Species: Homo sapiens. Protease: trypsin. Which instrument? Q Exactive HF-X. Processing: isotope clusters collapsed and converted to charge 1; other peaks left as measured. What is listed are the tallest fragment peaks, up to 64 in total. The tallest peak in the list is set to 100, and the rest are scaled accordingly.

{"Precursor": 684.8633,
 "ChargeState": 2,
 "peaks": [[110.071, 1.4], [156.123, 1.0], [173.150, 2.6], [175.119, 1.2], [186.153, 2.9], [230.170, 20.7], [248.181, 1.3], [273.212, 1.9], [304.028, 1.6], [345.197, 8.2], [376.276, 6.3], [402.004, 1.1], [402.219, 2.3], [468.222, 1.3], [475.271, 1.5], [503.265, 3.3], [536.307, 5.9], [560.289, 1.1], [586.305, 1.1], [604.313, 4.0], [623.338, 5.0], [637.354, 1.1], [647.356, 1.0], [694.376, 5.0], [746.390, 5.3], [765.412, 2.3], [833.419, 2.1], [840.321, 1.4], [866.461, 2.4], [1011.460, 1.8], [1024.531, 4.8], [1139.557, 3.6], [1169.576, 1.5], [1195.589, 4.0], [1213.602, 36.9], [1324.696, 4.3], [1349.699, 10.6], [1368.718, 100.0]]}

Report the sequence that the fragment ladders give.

A precursor at m/z 684.8633 with charge 2+ means a neutral mass of 1367.712 Da.

The y series goes from the C-terminus, and its starting value is water plus a proton (19.018):
y1 376.276: +357.258 = K(+229.16)
y2 536.307: +160.031 = C(+57.02)
y3 623.338: +87.031 = S
y4 694.376: +71.038 = A
y5 765.412: +71.036 = A
y6 866.461: +101.049 = T
y8 1024.531: +158.070 = perhaps A + S, or G + T (order unknown)
How far from the last y ion to MH+? 344.19 = D with the terminal +229.16

b ladder (N-terminus first), start = proton (1.007):
b1 345.197: +344.190 = D with the terminal +229.16
b2 402.219: +57.022 = G
b3 503.265: +101.046 = T
b4 604.313: +101.048 = T
b6 746.390: +142.077 = possibly A + A
b7 833.419: +87.029 = S
The whole peptide (MH+ - H2O) lies 517.29 above the last b ion, matching perhaps C(+57.02) + K(+229.16) (order unknown)

The matching peptide is (tmt)-DGTTAASC(cam)K(tmt); 1367.712 Da is its calculated mass.

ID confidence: almost certain, 99%
Fragment ions:
230.17 whole tag
345.20 b1
376.28 y1
402.22 b2
475.27 a3
503.27 b3
536.31 y2
586.31 b4-H2O
604.31 b4
623.34 y3
694.38 y4
746.39 b6
765.41 y5
833.42 b7
866.46 y6
1024.53 y8
1368.72 precursor